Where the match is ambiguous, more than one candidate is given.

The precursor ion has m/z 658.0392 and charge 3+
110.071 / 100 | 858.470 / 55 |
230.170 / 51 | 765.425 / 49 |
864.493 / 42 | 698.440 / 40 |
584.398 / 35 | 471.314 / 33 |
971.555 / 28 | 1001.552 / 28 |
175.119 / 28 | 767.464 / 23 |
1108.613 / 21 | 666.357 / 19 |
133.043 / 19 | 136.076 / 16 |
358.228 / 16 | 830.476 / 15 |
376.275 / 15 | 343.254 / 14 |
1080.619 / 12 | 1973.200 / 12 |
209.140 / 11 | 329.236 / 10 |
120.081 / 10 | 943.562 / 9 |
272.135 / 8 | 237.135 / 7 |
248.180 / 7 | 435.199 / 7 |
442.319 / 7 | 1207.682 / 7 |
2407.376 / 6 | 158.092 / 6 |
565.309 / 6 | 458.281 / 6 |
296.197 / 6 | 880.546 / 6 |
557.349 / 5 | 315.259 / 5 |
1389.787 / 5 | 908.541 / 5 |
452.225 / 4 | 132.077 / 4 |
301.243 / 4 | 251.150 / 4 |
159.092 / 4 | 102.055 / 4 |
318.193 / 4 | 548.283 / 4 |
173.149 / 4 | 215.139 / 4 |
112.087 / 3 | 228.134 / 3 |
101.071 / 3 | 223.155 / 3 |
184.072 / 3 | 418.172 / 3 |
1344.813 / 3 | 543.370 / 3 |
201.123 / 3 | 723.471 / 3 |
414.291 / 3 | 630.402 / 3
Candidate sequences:
1. [TMT6plex]-QLLNC[Carbamidomethyl]LHVVTLYNR 99%
Formula: C85[13C]4H147N24[15N]O23S
Mass error: +1.6 ppm
Share of listed intensity explained: 79%
Cleavages seen: 12 of 13
From protein: Glycogen phosphorylase, brain form (PYGB, P11216)
Protein positions: 577-590
Species: Homo sapiens
Observed mass: 1971.096 Da
Explained peaks: immonium Q at 101.071 | immonium H at 110.071 | immonium R-NH3 at 112.087 | immonium C(cam) at 133.043 | immonium Y at 136.076 | y1-NH3 at 158.092 | y1 at 175.119 | int(VT) at 201.123 | int(HV-CO) at 209.140 | int(TL) at 215.139 | int(LH-CO) at 223.155 | int(LN) at 228.134 | tag ion at 230.170 | int(HV) at 237.135 | int(LH) at 251.150 | y2-NH3 at 272.135 | b1 at 358.228 | y3-NH3 at 435.199 | y3 at 452.225 | b2 at 471.314 | y4-NH3 at 548.283 | y4 at 565.309 | b3 at 584.398 | y5 at 666.357 | b4 at 698.440 | y6 at 765.425 | a5 at 830.476 | b5 at 858.470 | y7 at 864.493 | a6 at 943.562 | b6 at 971.555 | y8 at 1001.552 | a7 at 1080.619 | b7 at 1108.613 | b8 at 1207.682 | b10-H2O at 1389.787

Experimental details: This sample is of Homo sapiens origin. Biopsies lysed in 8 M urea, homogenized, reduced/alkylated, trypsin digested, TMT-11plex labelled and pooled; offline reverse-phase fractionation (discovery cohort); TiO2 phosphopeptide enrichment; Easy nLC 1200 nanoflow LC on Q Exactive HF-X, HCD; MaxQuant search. Recorded for this sample: material: esophageal biopsy; multiplexed: Barrett's esophagus, paired adjacent normal and non-Barrett's control biopsies. The proteins underwent trypsin digestion. MS used: Q Exactive HF-X. Where isotope peaks gave a fragment's charge, it was converted to its singly charged m/z.